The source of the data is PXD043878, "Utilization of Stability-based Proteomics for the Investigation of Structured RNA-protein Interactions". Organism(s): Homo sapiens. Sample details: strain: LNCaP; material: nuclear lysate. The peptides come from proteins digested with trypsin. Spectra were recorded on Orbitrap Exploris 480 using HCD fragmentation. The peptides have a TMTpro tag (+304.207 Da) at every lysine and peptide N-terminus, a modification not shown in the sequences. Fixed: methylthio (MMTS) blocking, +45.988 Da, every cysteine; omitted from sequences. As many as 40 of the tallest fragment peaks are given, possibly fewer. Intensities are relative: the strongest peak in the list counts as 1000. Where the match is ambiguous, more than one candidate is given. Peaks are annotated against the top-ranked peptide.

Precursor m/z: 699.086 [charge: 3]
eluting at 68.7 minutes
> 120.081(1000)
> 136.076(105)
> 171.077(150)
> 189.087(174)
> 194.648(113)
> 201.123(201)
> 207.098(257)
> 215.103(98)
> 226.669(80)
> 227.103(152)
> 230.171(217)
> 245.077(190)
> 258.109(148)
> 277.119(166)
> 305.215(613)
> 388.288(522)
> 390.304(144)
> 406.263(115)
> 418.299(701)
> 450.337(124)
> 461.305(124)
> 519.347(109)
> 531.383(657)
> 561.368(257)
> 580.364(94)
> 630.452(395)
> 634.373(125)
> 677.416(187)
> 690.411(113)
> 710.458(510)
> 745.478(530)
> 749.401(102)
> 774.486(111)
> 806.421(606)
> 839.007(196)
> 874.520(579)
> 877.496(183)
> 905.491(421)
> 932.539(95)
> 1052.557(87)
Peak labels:
207.098	y2
418.299	b1
531.383	b2
630.452	b3
745.478	b4
874.520	b5
710.458	b7++
774.486	b8++
839.007	b9++
189.087	y2-H2O
390.304	a1
690.411	internal KQE
305.215	tag ion
Proposed peptide: IIVDELKQEVIST [high]
Modified residues: only the fixed ones; Elemental formula: C82[13C]14H165N17[15N]4O29; Monoisotopic mass: 2094.2433 Da; Matched intensity: 46%; From protein: Small ribosomal subunit protein RACK1 (RACK1, P63244); Residues: 265-277; Termini: one end was not made by the enzyme; Order not fixed by the main ion series: L6-K7, V10-I11, S12-T13